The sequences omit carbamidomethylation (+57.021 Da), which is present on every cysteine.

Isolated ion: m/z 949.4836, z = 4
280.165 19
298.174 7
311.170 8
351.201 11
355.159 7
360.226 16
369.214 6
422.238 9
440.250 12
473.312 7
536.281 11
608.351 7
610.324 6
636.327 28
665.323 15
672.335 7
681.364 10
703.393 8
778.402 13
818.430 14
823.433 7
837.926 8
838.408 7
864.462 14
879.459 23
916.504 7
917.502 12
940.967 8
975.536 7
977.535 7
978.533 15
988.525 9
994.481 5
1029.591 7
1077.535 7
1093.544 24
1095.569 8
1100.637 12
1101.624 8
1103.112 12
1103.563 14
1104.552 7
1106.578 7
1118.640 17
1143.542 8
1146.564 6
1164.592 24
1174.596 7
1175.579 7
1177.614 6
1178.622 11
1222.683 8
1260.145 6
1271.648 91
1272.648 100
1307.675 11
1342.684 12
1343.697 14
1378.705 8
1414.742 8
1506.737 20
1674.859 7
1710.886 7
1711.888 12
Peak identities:
422.238 → y4
536.281 → y5
665.323 → y6
778.402 → y7
879.459 → y8
978.533 → y9
1093.544 → y10
1164.592 → y11
1506.737 → y15
994.481 → b10
1674.859 → b17
837.926 → b17^2
1095.569 → b22^2
1146.564 → y11-H2O
1343.697 → y27-H2O^2
1307.675 → b27-NH3^2
1342.684 → b28-H2O^2
311.170 → internal NPV
610.324 → internal PQKGAQ
Sequence: GNPVNVDGQLPQKGAQAPAFSLVGGDLADVTLENFAGK
Posterior probability: 0.90
PTMs: none
Calculated monoisotopic mass: 3793.9275 Da
Intensity explained: 28%
Bond coverage: 12 of 37
Source protein: Thiol peroxidase (tpx, P57668)
Protein positions: 8-45
Neutral mass: 3793.905 Da

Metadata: Taxon: Pseudomonas aeruginosa PAO1. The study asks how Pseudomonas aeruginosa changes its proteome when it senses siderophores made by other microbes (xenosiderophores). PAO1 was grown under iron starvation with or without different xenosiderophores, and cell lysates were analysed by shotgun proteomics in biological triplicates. Recorded for this sample: strain: PAO1; material: cell lysate; medium: iron-starvation medium. Proteolysis was carried out with trypsin. The experiment used Q Exactive as its mass spectrometer.